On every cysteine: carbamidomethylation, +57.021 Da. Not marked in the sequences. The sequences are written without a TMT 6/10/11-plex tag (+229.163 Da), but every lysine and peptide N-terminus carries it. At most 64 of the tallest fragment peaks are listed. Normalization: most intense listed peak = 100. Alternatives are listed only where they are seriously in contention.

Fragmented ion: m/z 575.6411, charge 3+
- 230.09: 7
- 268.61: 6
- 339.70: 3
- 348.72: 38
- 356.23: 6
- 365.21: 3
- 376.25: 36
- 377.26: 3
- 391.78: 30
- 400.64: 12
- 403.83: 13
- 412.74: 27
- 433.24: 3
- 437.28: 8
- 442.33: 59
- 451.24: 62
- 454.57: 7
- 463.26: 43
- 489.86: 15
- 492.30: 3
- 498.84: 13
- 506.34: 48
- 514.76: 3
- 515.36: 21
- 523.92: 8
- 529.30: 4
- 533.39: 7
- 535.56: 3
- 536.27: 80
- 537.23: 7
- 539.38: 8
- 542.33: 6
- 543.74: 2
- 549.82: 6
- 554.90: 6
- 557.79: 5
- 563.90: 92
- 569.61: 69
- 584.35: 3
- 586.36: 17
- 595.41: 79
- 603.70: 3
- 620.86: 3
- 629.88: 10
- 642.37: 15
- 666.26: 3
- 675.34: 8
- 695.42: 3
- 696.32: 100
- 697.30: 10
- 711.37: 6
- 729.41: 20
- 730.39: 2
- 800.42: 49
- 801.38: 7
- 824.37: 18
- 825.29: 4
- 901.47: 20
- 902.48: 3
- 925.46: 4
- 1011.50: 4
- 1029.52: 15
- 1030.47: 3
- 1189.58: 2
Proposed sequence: VAELSATQCCK
Assignment confidence: 0.99
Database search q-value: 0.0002
Protein: DDB1- and CUL4-associated factor 8 (DCAF8, Q5TAQ9)
Location: 264-274
Species: Homo sapiens
Order taken from the database: V1-E3
Interpreted peaks:
  268.61 y2²⁺
  348.72 y3²⁺
  356.23 b5-H2O²⁺
  365.21 b5²⁺
  376.25 y1
  377.26 y1 iso1
  391.78 b6-H2O²⁺
  400.64 b6²⁺
  412.74 y4²⁺
  442.33 b7-H2O²⁺
  451.24 b7²⁺
  463.26 y5²⁺
  489.86 y6-H2O²⁺
  498.84 y6²⁺
  506.34 b8-H2O²⁺
  515.36 b8²⁺
  529.30 b3
  536.27 y2
  537.23 y2 iso1
  542.33 y7²⁺
  569.61 prec-H2O³⁺
  586.36 b9-H2O²⁺
  595.41 b9²⁺
  642.37 b4
  666.26 b10-H2O²⁺
  675.34 b10²⁺
  696.32 y3
  697.30 y3 iso1
  711.37 b5-H2O
  729.41 b5
  730.39 b5 iso1
  800.42 b6
  801.38 b6 iso1
  824.37 y4
  825.29 y4 iso1
  901.47 b7
  902.48 b7 iso1
  925.46 y5
  1011.50 b8-H2O
  1029.52 b8
  1030.47 b8 iso1
  1189.58 b9

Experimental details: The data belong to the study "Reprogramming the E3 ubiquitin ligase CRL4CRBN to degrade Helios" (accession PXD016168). Taxonomy: Homo sapiens. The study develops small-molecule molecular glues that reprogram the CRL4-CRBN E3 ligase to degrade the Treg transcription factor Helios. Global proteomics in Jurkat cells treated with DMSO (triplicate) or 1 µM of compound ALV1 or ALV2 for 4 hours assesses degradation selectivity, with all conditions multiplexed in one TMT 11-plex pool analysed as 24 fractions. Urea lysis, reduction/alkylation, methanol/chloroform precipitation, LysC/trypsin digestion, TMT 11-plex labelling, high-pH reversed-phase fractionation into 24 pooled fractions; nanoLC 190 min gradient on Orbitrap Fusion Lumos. The sample: run type: fraction series; strain: Jurkat; material: cells; health: T-cell acute lymphoblastic leukemia cell line; time: 4 hours; tmt channels: vehicle (DMSO) x3, ALV1 1 µM, ALV2 1 µM; fraction: 1. Protease for the digest: trypsin. Mass spectrometer Orbitrap Fusion Lumos, fragmentation CID. Fragments were measured at unit resolution, so match them within 0.5 m/z.